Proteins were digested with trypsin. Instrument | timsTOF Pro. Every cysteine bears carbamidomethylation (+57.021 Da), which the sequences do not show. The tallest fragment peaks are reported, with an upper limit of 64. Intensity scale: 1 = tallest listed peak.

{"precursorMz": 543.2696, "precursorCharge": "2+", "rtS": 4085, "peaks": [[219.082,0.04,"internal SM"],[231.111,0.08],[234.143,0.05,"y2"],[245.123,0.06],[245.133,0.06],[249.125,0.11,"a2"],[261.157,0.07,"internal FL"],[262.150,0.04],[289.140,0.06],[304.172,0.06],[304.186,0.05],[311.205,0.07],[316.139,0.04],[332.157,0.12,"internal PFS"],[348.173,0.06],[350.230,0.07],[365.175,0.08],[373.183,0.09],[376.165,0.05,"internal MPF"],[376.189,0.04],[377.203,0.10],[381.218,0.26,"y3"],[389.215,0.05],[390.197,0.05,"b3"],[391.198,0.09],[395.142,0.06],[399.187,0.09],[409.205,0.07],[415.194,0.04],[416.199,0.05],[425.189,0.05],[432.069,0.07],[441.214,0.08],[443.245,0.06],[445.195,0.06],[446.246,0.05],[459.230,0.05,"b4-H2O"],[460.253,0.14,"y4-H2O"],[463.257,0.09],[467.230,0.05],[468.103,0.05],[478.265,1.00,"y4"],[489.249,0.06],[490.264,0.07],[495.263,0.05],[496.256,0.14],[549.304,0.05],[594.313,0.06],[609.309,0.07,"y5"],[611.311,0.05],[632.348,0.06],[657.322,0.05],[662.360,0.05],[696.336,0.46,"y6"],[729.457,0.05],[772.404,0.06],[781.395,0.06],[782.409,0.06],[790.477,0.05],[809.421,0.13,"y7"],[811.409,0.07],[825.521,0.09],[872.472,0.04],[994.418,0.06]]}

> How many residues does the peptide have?
9 residues.

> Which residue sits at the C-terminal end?
Lysine (K).

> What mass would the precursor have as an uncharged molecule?
By the relation M = (m/z − 1.00728) × 2, M is 1084.525 Da.

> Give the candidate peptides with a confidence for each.
EFLSMPFSK
Certainty: 99%

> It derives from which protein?
Vitellogenin 3, phosvitinless (vtg3, A0A8C7M1J7, Oncorhynchus mykiss), residues 418 to 426; number of other genes with the same peptide: 4.

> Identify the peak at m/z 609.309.
Identity of m/z 609.309: y5 - the last 5 residues (MPFSK), charge 1+.

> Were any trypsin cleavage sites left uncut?
Missed cleavages: none.